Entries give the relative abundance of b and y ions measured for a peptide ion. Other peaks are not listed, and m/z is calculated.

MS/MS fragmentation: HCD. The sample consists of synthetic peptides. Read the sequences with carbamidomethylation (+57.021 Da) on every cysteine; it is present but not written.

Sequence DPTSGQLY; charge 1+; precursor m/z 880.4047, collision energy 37
182.081, int 37 (y1)
213.087, int 72 (b2)
295.165, int 21 (y2)
314.135, int 100 (b3)
401.167, int 22 (b4)
423.224, int 2 (y3)
458.188, int 31 (b5)
480.245, int 1 (y4)
586.247, int 29 (b6)
699.331, int 2 (b7)

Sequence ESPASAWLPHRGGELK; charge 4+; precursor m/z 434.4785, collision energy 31
147.113, int 23 (y1)
217.082, int 3 (b2)
260.197, int 22 (y2)
298.503, int 8 (y8+++)
398.725, int 10 (y7++)
447.251, int 100 (y8++)
503.793, int 10 (y9++)
596.833, int 10 (y10++)
632.352, int 5 (y11++)
659.383, int 3 (y6)
675.867, int 9 (y12++)
711.386, int 6 (y13++)
796.442, int 9 (y7)
893.495, int 27 (y8)
1006.579, int 3 (y9)

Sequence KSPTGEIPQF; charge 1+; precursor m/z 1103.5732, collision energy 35
216.134, int 4 (b2)
294.145, int 7 (y2)
313.187, int 1 (b3)
391.198, int 81 (y3)
414.235, int 4 (b4)
471.256, int 3 (b5)
504.282, int 11 (y4)
600.299, int 42 (b6)
713.383, int 100 (b7)
810.436, int 3 (b8)
888.446, int 8 (y8)
938.494, int 5 (b9)
975.478, int 1 (y9)

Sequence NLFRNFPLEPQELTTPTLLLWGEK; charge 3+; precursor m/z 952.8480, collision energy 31
147.113, int 2 (y1)
228.134, int 4 (b2)
276.155, int 1 (y2)
333.177, int 8 (y3)
375.203, int 1 (b3)
396.711, int 3 (b6++)
445.238, int 6 (b7++)
501.780, int 2 (b8++)
519.256, int 17 (y4)
528.808, int 8 (y9++)
531.304, int 3 (b4)
566.301, int 4 (b9++)
579.332, int 3 (y10++)
614.827, int 1 (b10++)
632.340, int 12 (y5)
645.347, int 3 (b5)
678.857, int 3 (b11++)
743.378, int 9 (b12++)
745.424, int 7 (y6)
792.415, int 27 (b6)
799.920, int 3 (b13++)
850.444, int 2 (b14++)
858.508, int 6 (y7)
863.475, int 13 (y15++)
889.468, int 2 (b7)
959.556, int 4 (y8)
1002.552, int 16 (b8)
1056.609, int 50 (y9)
1131.595, int 100 (b9)
1157.656, int 19 (y10)
1258.704, int 28 (y11)
1356.706, int 4 (b11)
1371.788, int 8 (y12)
1485.749, int 4 (b12)
1500.831, int 6 (y13)
1598.833, int 2 (b13)
1725.942, int 3 (y15)
1800.928, int 1 (b15)

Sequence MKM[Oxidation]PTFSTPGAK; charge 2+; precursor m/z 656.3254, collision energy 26
147.113, int 16 (y1)
260.143, int 14 (b2)
372.224, int 23 (y4)
407.178, int 33 (b3)
453.240, int 3 (y9++)
526.758, int 4 (y10++)
707.372, int 6 (y7)
808.420, int 4 (y8)
905.473, int 100 (y9)
1052.508, int 14 (y10)

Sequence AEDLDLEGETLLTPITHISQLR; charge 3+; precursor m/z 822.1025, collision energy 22
201.087, int 17 (b2)
316.114, int 28 (b3)
429.198, int 14 (b4)
532.814, int 13 (y9++)
544.225, int 23 (b5)
583.338, int 20 (y10++)
639.880, int 14 (y11++)
657.309, int 16 (b6)
746.946, int 16 (y13++)
786.352, int 19 (b7)
811.467, int 15 (y14++)
839.978, int 100 (y15++)
904.499, int 71 (y16++)
961.041, int 47 (y17++)
972.416, int 5 (b9)
1018.555, int 73 (y18++)
1075.097, int 21 (y19++)
1132.610, int 48 (y20++)